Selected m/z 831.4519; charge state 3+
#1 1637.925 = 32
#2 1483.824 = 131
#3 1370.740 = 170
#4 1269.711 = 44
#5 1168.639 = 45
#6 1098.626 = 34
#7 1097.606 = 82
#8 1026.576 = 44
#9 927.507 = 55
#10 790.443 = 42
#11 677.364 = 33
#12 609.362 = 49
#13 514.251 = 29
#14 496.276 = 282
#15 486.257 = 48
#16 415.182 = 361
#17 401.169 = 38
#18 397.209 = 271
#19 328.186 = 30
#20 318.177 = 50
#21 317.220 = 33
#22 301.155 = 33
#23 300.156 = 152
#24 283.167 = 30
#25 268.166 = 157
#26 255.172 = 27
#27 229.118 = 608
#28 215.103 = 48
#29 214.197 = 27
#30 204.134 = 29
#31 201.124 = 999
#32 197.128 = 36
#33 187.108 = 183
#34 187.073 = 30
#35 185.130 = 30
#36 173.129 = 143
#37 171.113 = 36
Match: DIADVPAVEVITTAAVHLMSAAAVK, near certain, 99%
PTMs: none
Precursor error: -0.7 ppm
Precursor neutral mass: 2491.334 Da
Order not shown by the fragments: D1-I2, P6-V10, M19-A22, A23-K25
Ions assigned: {"317.22": "y3", "677.36": "y7", "790.44": "y8", "927.51": "y9", "1026.58": "y10", "1097.61": "y11", "1168.64": "y12", "1269.71": "y13", "1370.74": "y14", "1483.82": "y15", "229.12": "b2", "300.16": "b3", "415.18": "b4", "514.25": "b5", "201.12": "a2", "486.26": "a5", "171.11": "int AV", "185.13": "int IA", "187.07": "int AD", "187.11": "int DV-CO", "197.13": "int VP", "215.10": "int DV", "268.17": "int VPA", "328.19": "int VEV", "397.21": "int PAVE", "496.28": "int PAVEV", "609.36": "int PAVEVI"}

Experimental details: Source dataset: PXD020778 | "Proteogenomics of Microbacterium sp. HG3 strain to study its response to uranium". The sample was prepared from Microbacterium sp. Proteolysis was carried out with trypsin. Instrument of acquisition: Q Exactive HF.